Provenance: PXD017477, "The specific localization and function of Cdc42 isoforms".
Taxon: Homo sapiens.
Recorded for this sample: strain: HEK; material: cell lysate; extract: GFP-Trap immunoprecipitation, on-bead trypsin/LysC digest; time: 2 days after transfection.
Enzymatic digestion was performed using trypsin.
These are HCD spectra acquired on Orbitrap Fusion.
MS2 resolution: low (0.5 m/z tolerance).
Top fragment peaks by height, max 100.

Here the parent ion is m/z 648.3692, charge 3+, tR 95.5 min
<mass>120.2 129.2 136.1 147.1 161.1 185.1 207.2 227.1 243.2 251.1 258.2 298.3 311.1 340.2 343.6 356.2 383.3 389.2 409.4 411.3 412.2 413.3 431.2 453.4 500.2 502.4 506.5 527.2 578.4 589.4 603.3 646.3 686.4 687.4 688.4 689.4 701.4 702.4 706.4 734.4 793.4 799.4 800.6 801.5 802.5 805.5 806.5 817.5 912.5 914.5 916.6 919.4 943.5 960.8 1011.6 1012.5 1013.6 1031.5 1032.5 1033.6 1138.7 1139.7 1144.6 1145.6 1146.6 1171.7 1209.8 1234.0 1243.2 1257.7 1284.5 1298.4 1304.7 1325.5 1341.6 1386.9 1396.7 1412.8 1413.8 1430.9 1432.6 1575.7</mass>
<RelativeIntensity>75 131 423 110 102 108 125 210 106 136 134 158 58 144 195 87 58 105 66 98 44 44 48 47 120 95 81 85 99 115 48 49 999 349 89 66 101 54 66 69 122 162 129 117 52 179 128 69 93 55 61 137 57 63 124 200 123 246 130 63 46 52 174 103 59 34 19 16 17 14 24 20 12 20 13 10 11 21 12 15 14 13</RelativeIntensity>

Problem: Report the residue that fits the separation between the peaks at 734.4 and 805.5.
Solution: Taking the difference yields 71.1, in agreement with alanine (A), residue mass 71.0.

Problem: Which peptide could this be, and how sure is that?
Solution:
- MFDKVLAPELIPSILEK (confidence 99%)

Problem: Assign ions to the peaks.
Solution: 120.2 is immonium F, 147.1 is y(1), 251.1 is a(2), 258.2 is y(2)-18, 311.1 is b(5)^2, 389.2 is y(3), 502.4 is y(4), 589.4 is y(5), 603.3 is b(5)-18, 686.4 is y(6), 687.4 is y(6) 13C, 706.4 is a(6), 734.4 is b(6), 799.4 is y(7), 805.5 is b(7), 912.5 is y(8), 1031.5 is b(9), 1032.5 is b(9) 13C, 1138.7 is y(10), 1144.6 is b(10), 1145.6 is b(10) 13C, 1209.8 is y(11), 1257.7 is b(11)

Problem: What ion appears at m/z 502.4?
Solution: Peak m/z 502.4 -> y(4): the last 4 residues (ILEK), charge 1+.

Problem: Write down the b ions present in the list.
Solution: b5, b6, b7, b9, b10 and b11.